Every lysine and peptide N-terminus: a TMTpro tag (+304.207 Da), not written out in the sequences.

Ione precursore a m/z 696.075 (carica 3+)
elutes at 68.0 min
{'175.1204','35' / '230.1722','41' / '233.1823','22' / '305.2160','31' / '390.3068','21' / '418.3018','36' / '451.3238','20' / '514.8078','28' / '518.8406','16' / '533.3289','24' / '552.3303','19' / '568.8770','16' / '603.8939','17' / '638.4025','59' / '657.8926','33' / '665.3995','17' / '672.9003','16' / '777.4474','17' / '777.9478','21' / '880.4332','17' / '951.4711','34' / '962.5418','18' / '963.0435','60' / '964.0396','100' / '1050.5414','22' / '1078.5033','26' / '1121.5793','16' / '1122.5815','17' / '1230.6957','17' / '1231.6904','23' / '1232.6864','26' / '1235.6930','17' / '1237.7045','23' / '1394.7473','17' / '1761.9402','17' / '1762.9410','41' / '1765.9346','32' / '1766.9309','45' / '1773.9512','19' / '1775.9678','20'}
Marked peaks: 175.1204: y(1) | 880.4332: y(7) | 951.4711: y(8) | 1050.5414: y(9) | 1121.5793: y(10) | 777.4474: y(11) 2+ | 418.3018: b(1) | 533.3289: b(2) | 518.8406: b(4) 2+ | 603.8939: b(6) 2+ | 390.3068: a(1) | 305.2160: tag ion | 777.9478: y(11) 2+ M+1 | 1122.5815: y(10) M+1
Best match: IDKAVAFQNSQTR (high, 99%)
Theoretical neutral mass: 2085.1828 Da
From protein: Cytochrome b-c1 complex subunit 2, mitochondrial (Uqcrc2, Q9DB77)
Protein's organism: Mus musculus
Precursor neutral mass: 2085.203 Da
Stretches of unproven order: F7-T12

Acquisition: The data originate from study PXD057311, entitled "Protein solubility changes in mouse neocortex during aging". organism=Mus musculus. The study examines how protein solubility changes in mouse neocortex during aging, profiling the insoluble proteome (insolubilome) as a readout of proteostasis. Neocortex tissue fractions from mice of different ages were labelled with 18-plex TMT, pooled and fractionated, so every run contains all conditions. Sample details: run type: fraction series; material: neocortex; fraction: basic pH fraction 20. Protease for the digest: trypsin. Instrument: Orbitrap Exploris 480; fragmentation: HCD.